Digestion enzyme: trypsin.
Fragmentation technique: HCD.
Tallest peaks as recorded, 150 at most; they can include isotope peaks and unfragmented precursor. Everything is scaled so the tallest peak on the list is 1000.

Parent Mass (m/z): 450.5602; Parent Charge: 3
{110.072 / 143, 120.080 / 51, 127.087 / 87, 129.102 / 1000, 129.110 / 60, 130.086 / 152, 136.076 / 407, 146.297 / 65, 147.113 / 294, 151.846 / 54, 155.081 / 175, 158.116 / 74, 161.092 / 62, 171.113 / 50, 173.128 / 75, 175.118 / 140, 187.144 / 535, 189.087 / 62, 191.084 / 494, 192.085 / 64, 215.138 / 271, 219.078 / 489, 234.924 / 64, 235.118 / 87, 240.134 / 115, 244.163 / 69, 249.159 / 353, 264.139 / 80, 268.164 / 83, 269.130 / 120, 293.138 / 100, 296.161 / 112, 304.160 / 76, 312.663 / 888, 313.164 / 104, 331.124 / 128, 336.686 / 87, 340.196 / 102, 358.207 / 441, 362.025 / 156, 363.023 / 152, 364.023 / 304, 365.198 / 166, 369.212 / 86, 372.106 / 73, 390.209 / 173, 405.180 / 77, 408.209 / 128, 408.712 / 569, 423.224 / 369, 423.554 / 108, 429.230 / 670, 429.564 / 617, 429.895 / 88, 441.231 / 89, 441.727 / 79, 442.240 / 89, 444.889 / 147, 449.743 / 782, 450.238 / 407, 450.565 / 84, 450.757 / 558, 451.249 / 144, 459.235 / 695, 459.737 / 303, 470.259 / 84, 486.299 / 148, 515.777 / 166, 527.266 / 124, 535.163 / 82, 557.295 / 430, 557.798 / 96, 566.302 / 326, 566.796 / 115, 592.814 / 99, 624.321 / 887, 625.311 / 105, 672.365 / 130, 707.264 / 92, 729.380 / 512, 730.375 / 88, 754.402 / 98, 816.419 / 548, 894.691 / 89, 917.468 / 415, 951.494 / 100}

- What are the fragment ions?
    147.113 y1 +K
  358.207 y3 +PN
  486.299 y4 +K
  672.365 y6 +GE
  336.686 y6^2+
  729.380 y7 +G
  365.198 y7^2+
  816.419 y8 +S
  408.712 y8^2+
  917.468 y9 +T
  459.235 y9^2+
  515.777 y10^2+ +L
  566.302 y11^2+ +T
  219.078 b2 +M(+15.99)A
  129.102 y1-18
  130.086 y1-17
  340.196 y3-18
  557.295 y11-18^2+
  592.814 y12-18^2+
  155.081 b2-64
  369.212 b4-64
  470.259 b5-64
  191.084 a2
  429.230 prec-64^3+
  444.889 prec-17^3+
  331.124 int(SGGE)
  192.085 a2 isotope
  429.564 prec-64^3+ isotope
  429.895 prec-64^3+ 2nd isotope
  459.737 y9^2+ isotope
  557.798 y11-18^2+ isotope

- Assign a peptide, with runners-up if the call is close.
  M(+15.99)ATLTSGGEKPNK - near certain